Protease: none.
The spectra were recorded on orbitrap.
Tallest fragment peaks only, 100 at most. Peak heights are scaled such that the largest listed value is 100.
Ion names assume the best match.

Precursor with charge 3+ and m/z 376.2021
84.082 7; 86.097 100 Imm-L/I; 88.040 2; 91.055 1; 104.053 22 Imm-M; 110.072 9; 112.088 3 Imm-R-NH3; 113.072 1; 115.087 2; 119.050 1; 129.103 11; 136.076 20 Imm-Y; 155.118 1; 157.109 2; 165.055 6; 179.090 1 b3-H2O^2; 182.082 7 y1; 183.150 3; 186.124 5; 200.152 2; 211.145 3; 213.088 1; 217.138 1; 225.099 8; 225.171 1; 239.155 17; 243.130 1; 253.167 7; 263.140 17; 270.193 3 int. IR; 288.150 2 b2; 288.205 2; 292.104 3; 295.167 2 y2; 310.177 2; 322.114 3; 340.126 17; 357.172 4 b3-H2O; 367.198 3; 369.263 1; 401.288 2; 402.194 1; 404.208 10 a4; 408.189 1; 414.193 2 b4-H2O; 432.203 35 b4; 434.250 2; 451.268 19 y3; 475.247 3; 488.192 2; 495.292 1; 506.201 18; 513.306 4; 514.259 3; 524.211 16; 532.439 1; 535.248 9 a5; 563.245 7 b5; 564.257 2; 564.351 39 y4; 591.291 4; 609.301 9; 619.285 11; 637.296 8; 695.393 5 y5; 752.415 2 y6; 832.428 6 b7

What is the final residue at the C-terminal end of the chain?
The residue is tyrosine (Y).

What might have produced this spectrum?
- RMSGMIRLY (prob. 99%)